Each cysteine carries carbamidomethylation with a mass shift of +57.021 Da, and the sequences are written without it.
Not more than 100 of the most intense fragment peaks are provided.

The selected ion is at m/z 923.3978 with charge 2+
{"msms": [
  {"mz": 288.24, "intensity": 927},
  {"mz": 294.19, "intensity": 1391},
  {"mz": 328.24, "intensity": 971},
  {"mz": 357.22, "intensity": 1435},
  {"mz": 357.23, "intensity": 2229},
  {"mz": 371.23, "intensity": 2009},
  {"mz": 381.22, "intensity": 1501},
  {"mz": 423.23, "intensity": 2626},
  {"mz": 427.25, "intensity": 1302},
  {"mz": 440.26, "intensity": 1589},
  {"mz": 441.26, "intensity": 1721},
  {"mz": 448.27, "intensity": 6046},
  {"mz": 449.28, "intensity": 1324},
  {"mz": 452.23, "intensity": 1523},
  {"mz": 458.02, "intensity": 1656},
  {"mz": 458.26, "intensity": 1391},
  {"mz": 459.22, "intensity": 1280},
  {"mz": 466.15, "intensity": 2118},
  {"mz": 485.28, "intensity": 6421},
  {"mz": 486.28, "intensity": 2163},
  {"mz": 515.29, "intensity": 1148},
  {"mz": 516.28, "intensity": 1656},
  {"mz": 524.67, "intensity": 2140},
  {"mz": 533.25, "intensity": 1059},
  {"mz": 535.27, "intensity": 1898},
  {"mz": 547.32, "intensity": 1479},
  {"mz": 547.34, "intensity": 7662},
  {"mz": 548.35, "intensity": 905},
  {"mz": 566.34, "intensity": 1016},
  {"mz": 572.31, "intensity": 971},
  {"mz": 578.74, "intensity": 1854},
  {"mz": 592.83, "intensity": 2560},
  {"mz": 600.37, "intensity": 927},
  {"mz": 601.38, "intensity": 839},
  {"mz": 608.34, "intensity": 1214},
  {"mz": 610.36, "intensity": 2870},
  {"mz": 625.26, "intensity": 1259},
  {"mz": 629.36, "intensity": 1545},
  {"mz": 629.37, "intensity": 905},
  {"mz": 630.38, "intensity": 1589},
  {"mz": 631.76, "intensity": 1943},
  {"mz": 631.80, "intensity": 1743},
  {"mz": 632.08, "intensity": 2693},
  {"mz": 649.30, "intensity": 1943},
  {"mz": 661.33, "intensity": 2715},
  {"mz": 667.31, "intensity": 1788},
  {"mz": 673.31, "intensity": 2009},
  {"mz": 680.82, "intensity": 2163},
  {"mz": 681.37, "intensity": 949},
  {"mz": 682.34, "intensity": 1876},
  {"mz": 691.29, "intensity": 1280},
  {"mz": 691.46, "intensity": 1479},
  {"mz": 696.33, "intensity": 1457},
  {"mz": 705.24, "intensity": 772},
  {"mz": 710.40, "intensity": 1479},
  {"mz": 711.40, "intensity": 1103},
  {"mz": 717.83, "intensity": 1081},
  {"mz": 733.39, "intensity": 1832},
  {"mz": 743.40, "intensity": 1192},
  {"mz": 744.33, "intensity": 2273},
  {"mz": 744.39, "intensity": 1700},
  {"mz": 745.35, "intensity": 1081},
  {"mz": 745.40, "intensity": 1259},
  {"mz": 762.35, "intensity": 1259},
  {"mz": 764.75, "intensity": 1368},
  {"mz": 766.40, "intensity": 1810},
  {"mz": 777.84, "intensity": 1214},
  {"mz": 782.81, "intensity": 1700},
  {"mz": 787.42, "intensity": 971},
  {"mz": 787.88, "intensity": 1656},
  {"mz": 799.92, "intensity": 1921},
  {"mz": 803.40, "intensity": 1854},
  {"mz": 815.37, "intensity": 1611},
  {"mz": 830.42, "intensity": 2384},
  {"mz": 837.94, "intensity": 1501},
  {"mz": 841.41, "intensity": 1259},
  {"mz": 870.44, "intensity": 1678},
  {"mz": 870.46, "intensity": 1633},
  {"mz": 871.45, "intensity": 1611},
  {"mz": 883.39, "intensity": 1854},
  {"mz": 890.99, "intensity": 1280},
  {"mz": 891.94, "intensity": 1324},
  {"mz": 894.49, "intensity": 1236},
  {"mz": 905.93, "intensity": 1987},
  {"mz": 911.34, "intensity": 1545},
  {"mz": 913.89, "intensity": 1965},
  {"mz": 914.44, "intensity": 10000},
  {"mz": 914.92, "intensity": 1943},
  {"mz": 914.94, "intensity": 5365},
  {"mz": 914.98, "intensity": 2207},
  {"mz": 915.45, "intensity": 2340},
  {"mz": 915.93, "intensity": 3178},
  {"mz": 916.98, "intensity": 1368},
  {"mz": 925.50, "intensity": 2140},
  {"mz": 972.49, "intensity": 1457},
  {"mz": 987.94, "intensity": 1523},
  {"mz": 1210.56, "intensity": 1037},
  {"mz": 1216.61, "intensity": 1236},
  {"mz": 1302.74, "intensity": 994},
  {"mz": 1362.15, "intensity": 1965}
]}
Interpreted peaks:
- 288.24: y2
- 448.27: y3
- 547.34: y4
- 710.40: y5
- 870.44: y6
- 485.28: b4
- 743.40: b6-NH3
- 328.24: a3
- 914.44: precursor-H2O^2
- 449.28: y3+i
- 486.28: b4+i
- 548.35: y4+i
Match: QNIEQM[+15.9949]DTCYVCIR (confidence 0.99)
Mods: oxidation on M6 | Precursor mass error: -2.4 ppm | Share of listed intensity explained: 22% | Backbone bonds with an ion: 6 of 13 | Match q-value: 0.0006 | Precursor neutral mass: 1844.781 Da | Peptide ends: one end was not made by the enzyme

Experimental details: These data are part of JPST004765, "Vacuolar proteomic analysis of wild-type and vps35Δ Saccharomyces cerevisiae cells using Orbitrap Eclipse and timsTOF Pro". The sample analysed here came from Saccharomyces cerevisiae. Sample details: strain: BY4741; material: isolated vacuoles; genotype: wild type; time: stationary phase. Protease for the digest: trypsin. Fragment tolerance: 0.5 m/z.